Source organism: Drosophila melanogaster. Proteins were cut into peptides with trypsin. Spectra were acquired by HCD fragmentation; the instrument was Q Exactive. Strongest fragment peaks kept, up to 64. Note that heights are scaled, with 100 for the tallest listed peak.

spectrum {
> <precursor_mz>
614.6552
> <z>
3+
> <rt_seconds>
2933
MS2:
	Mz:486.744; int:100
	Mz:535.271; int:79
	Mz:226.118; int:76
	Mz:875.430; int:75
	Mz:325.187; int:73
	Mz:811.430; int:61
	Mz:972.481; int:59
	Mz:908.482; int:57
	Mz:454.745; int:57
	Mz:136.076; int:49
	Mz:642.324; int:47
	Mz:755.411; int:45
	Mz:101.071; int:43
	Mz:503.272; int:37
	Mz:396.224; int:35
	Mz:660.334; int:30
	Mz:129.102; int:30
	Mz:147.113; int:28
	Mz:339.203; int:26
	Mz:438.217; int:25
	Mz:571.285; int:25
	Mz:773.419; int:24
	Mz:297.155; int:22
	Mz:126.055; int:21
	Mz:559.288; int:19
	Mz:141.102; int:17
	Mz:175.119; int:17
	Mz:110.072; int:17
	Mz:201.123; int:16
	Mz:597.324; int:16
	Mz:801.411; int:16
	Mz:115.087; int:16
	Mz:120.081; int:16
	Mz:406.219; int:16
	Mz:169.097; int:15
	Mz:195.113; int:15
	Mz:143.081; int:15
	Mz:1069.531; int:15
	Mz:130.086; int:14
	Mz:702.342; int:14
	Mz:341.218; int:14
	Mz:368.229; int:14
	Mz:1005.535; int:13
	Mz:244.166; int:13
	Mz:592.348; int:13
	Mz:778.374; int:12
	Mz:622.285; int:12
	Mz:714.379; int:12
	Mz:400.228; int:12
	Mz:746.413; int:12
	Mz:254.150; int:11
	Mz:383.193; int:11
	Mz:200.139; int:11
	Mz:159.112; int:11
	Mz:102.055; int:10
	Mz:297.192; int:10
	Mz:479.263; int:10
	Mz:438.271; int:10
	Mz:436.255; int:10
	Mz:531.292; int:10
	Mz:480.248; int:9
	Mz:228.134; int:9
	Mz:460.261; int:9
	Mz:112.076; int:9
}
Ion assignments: 147.11 y1; 622.29 y5; 778.37 y6; 875.43 y7; 438.22 y7²⁺; 972.48 y8; 486.74 y8²⁺; 1069.53 y9; 535.27 y9²⁺; 169.10 b2; 297.16 b3; 396.22 b4; 559.29 b5; 660.33 b6; 773.42 b7; 129.10 y1-H2O; 130.09 y1-NH3; 200.14 y2-H2O; 201.12 y2-NH3; 714.38 y6-CH4SO; 811.43 y7-CH4SO; 406.22 y7-CH4SO²⁺; 908.48 y8-CH4SO; 454.75 y8-CH4SO²⁺; 1005.54 y9-CH4SO; 503.27 y9-CH4SO²⁺; 642.32 b6-H2O; 755.41 b7-H2O; 141.10 a2; 368.23 a4; 531.29 a5; 195.11 int(PP); 226.12 int(PQ); 228.13 int(QV); 254.15 int(PK(fo)); 325.19 int(PQV); 383.19 int(PK(fo)E); 480.25 int(PPK(fo)E); 101.07 imm Q; 102.06 imm E; 136.08 imm Y
Match: APQVYTIPPPK(fo)EQM(ox)AK
Assignment confidence: probable
Modified residues: formylation on K11 and oxidation on M14
Molecular formula: C83H132N20O25S
Theoretical neutral mass: 1840.9393 Da
Cleavages seen: 11 of 15
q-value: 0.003
Residues the ladder does not order: A1-P2, E12-A15